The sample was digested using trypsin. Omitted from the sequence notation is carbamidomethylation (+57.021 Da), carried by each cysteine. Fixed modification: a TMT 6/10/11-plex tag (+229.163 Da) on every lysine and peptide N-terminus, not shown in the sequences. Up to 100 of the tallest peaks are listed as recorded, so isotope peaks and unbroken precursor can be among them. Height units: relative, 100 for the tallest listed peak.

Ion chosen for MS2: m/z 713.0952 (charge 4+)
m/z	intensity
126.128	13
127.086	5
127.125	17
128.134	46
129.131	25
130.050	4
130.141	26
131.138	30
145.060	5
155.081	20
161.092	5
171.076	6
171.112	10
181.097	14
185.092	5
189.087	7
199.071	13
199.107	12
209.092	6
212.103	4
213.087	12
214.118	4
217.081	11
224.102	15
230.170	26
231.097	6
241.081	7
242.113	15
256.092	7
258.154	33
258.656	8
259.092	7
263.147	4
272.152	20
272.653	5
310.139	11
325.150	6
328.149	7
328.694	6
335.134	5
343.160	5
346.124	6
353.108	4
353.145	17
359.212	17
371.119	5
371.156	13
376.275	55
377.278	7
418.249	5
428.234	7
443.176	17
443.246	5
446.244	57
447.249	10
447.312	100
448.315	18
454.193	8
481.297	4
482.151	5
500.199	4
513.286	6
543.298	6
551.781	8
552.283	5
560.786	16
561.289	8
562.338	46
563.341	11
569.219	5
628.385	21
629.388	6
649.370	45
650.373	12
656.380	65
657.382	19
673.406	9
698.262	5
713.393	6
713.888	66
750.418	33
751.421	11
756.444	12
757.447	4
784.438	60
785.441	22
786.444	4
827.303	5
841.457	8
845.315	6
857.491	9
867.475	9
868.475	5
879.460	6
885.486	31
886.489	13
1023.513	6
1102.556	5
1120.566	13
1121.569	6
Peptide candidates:
1. ESPLQTPTEDGSEEPGSETSDAK	99%
PTMs: only the fixed ones
Theoretical neutral mass: 2848.3504 Da
Error: +0.5 ppm
Matched intensity: 81%
Cleavages seen: 14 of 22
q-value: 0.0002
From protein: Microtubule-associated protein tau (MAPT, P10636)
Location: 45-67
Taxon: Homo sapiens
Peak assignments: 126.128 reporter ion, 127.086 internal PG-CO, 127.125 reporter ion, 128.134 reporter ion, 129.131 reporter ion, 130.141 reporter ion, 131.138 reporter ion, 145.060 internal GS, 155.081 internal PG, 161.092 internal TS-CO, 171.076 internal TS-H2O, 171.112 internal TP-CO, 181.097 internal TP-H2O, 185.092 internal SP, 189.087 internal TS, 199.071 internal SE-H2O, 199.107 internal TP, 213.087 internal TE-H2O, 217.081 internal SE, 224.102 internal PGS-H2O, 230.170 tag ion, 231.097 internal TE, 241.081 internal EE-H2O, 242.113 internal PGS, 259.092 internal EE, 310.139 internal PTE-H2O, 328.149 internal PTE, 346.124 internal TED, 359.212 b1, 371.156 internal EPGS, 376.275 y1, 377.278 y1 13C, 418.249 a2, 428.234 b2-H2O, 443.176 internal PTED, 446.244 b2, 447.249 b2 13C, 447.312 y2, 448.315 y2 13C, 500.199 internal PTEDG, 543.298 b3, 551.781 y9-H2O^2+, 552.283 y9-H2O^2+ 13C, 560.786 y9^2+, 561.289 y9^2+ 13C, 562.338 y3, 563.341 y3 13C, 628.385 a4, 629.388 a4 13C, 649.370 y4, 650.373 y4 13C, 656.380 b4, 657.382 b4 13C, 750.418 y5, 751.421 y5 13C, 756.444 a5, 757.447 a5 13C, 784.438 b5, 785.441 b5 13C, 786.444 b5 13C2, 857.491 a6, 867.475 b6-H2O, 868.475 b6-H2O 13C, 879.460 y6, 885.486 b6, 886.489 b6 13C, 1023.513 y8, 1102.556 y9-H2O, 1120.566 y9, 1121.569 y9 13C